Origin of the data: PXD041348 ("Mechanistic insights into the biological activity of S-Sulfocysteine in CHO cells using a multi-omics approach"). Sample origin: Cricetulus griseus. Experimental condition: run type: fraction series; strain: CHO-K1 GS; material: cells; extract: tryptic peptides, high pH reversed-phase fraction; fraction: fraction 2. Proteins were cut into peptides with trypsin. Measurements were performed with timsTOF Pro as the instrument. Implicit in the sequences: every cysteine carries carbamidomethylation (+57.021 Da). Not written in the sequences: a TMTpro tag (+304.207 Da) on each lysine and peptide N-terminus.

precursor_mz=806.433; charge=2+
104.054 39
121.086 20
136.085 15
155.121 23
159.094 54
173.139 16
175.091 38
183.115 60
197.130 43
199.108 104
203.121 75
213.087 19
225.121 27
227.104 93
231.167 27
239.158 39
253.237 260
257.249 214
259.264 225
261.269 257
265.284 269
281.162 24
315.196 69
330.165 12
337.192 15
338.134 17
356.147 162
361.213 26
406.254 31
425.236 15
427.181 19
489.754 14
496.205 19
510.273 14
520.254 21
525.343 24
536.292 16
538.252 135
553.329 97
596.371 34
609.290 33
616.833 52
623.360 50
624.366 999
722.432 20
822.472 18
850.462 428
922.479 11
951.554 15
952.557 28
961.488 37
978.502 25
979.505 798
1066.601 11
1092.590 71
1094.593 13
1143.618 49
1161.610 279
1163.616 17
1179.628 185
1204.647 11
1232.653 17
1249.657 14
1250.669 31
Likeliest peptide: TFAPEEISAMVL (prob. 0.99)
Modifications: only the fixed ones | Calculated mass: 1610.8550 Da | Termini: one end was not made by the enzyme
Peak labels: 104.054 immonium M, 199.108 int(PE-CO), 227.104 int(PE), 231.167 y2, 330.165 int(EIS), 338.134 int(PEE-H2O), 356.147 int(PEE), 427.181 int(APEE), 553.329 b2, 596.371 a3, 624.366 b3, 822.472 a5, 850.462 b5, 961.488 b6-H2O, 979.505 b6, 1092.590 b7, 1161.610 b8-H2O, 1179.628 b8, 1232.653 b9-H2O, 1250.669 b9